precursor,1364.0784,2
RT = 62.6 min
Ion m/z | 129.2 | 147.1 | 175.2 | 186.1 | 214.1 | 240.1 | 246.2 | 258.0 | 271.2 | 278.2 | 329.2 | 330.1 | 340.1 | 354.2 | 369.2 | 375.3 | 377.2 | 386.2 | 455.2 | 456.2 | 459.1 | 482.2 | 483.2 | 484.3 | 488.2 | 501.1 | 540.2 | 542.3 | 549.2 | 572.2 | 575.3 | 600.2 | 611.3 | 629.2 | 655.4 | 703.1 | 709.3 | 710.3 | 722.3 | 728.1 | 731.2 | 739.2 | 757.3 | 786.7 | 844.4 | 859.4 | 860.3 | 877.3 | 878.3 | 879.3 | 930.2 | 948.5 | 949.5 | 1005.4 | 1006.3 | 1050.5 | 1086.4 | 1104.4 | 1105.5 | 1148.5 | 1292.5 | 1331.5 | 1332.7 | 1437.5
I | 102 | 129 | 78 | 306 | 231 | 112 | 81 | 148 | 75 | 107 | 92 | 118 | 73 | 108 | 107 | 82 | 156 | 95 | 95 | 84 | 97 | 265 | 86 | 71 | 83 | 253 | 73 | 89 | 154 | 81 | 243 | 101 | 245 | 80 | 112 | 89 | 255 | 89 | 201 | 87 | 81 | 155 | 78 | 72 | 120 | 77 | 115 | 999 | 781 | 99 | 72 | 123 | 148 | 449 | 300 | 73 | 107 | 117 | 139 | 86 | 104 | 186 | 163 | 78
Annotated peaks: 147.1 [y1 +K], 278.2 [y2 +M], 377.2 [y3 +V], 549.2 [y5 +GD], 709.3 [y6 +C(+57.02)], 877.3 [y8 +PA], 948.5 [y9 +A], 1005.4 [y10 +G], 1104.4 [y11 +V], 1292.5 [y13 +GM], 214.1 [b2 +NV], 271.2 [b3 +G], 129.2 [y1-H2O], 859.4 [y8-H2O], 860.3 [y8-NH3], 930.2 [y9-H2O], 340.1 [b4-H2O], 488.2 [b5-NH3], 1331.5 [b13-NH3], 186.1 [a2], 330.1 [a4], 1050.5 [a10], 710.3 [y6 13C], 1006.3 [y10 13C], 1332.7 [b13-NH3 13C]
Match: NVGSFDNNDDNVGSGMVGAPAC(+57.02)GDVMK 90%
Modifications: carbamidomethylation on C22; Formula: C109H171N33O43S3; Precursor mass error: +1.9 ppm; Bonds covered: 12 of 26; Order not shown by the fragments: N1-V2, S4-S14, G15-M16, P20-A21, G23-D24

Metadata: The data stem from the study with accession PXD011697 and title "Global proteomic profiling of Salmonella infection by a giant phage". The sample material stems from Salmonella phage SPN3US. Conditions of this sample: material: cells; medium: M9CA medium with glucose. Digestion: trypsin. For these measurements the instrument was Orbitrap Fusion Lumos. Low-resolution MS/MS; allow 0.5 m/z on fragment masses.